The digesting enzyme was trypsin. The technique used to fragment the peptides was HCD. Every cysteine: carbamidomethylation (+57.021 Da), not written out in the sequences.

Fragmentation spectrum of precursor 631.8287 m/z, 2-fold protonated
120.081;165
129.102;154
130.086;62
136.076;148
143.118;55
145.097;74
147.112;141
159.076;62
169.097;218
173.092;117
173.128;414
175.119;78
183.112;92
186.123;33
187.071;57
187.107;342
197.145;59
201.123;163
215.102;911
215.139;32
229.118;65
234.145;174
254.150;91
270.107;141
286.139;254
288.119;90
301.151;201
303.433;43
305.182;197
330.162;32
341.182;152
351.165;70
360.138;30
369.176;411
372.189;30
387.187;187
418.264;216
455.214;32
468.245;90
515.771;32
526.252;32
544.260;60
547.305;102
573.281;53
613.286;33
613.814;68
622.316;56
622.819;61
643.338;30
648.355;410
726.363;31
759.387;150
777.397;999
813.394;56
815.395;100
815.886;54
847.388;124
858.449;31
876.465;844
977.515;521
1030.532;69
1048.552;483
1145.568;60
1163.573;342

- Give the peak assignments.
  y1 +K = 147.112, y2 +S = 234.145, y3 +A = 305.182, y4 +L = 418.264, y5 +E = 547.305, y6 +T = 648.355, y7 +E = 777.397, y8 +V = 876.465, y9 +T = 977.515, y10 +A = 1048.552, y11 +D = 1163.573, b2 +VD = 215.102, b3 +A = 286.139, b4 +T = 387.187, y1-H2O = 129.102, y1-NH3 = 130.086, y7-H2O = 759.387, y8-H2O = 858.449, y10-H2O = 1030.532, y10-H2O++ = 515.771, y11-H2O = 1145.568, y11-H2O++ = 573.281, b4-H2O = 369.176, b5-H2O = 468.245, a2 = 187.107, precursor-H2O++ = 622.819, int AT-CO = 145.097, int AS = 159.076, int AT = 173.092, int TV-CO = 173.128, int TV-H2O = 183.112, int DA = 187.071, int TV = 201.123, int VE = 229.118, int DAT-H2O = 270.107, int DAT = 288.119, int TVE = 330.162, int ETE = 360.138

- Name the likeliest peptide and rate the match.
  VDATVETELASK 0.99